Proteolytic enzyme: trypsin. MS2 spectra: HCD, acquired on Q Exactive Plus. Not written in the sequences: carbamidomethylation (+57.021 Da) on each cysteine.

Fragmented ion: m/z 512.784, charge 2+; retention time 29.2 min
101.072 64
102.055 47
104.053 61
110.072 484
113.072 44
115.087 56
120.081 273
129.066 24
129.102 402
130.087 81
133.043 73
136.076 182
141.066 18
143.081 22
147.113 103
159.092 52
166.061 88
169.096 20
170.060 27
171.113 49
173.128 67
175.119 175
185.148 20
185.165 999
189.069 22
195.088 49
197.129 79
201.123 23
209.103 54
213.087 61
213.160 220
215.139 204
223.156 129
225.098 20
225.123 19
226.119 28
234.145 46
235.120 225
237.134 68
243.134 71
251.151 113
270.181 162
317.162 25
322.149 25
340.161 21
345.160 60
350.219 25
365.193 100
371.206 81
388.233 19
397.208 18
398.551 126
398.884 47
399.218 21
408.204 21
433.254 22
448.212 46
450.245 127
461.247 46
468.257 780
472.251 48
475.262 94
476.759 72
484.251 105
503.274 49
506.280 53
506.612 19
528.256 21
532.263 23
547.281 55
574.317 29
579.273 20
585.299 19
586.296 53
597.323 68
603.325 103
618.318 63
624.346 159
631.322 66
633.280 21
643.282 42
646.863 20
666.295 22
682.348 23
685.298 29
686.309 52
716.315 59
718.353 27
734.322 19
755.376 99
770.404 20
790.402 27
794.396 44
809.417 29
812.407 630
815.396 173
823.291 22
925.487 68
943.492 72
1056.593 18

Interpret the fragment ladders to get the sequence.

The precursor m/z of 512.784 at charge 2+ translates to a neutral mass of 1023.553 Da.

Starting from water plus a proton (19.018), the y series reads from the C-terminus:
y1 147.113: +128.095 = K
y2 234.145: +87.032 = S
y3 371.206: +137.061 = H
y4 468.257: +97.051 = P
y? 624.346: +156.089 = a gap (could be R, or G + V, in either order)
y? 812.407: +188.061 = a gap (could be G + M, or S + T, in either order)
y? 925.487: +113.080 = L/I
From the final y ion to the full peptide (MH+): 99.07 = V

For the b series, read from the N-terminus and start from a proton (1.007):
b2 213.160: +212.153 = a gap (could be L/I + V, in either order)
b3 270.181: +57.021 = G

From b 270.181, y 624.346 and the neutral mass: 131.04 = M

Reading, N- to C-terminus: VLGM(156.089 Da)PHSK (unresolved stretches are given as masses). L stands for leucine or isoleucine, which have the same mass.

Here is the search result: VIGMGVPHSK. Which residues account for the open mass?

156.089 Da is GV, whose residues add up to 156.090.
Its calculated mass is 1023.554 Da, and the precursor gives 1023.553.

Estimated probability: 0.99
Assignments: 185.165 is a2, 468.257 is y4, 812.407 is y8, 110.072 is H immonium, 129.102 is y1-H2O, 235.120 is PH internal, 213.160 is b2, 270.181 is b3, 624.346 is y6, 450.245 is y4-H2O, 147.113 is y1, 371.206 is y3, 130.087 is y1-NH3, 197.129 is VP internal, 925.487 is y9, 104.053 is M immonium, 345.160 is GMGV internal, 171.113 is IG internal, 234.145 is y2, 794.396 is y8-H2O, 322.149 is PHS internal, 189.069 is GM internal, 225.098 is HS internal